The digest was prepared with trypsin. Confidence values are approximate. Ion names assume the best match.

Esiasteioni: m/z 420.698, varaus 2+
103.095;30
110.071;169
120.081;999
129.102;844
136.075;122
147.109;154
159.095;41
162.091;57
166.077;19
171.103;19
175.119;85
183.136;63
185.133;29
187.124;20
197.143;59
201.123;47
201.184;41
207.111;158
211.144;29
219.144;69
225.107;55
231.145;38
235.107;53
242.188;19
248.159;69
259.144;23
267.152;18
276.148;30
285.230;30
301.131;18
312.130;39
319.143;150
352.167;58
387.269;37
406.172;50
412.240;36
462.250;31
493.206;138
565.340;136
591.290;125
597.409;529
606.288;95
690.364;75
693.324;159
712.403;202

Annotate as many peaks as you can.
319.143 is y2; 406.172 is y3; 493.206 is y4; 606.288 is y5; 693.324 is y6; 235.107 is b2; 301.131 is y2-H2O; 207.111 is a2; 312.130 is int SSH; 110.071 is H immonium; 120.081 is F immonium; 136.075 is Y immonium

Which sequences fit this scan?
FSISSHY
Assignment confidence: 0.99

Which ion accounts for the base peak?
The annotation at m/z 120.081 is F immonium, which stands for the immonium ion of phenylalanine.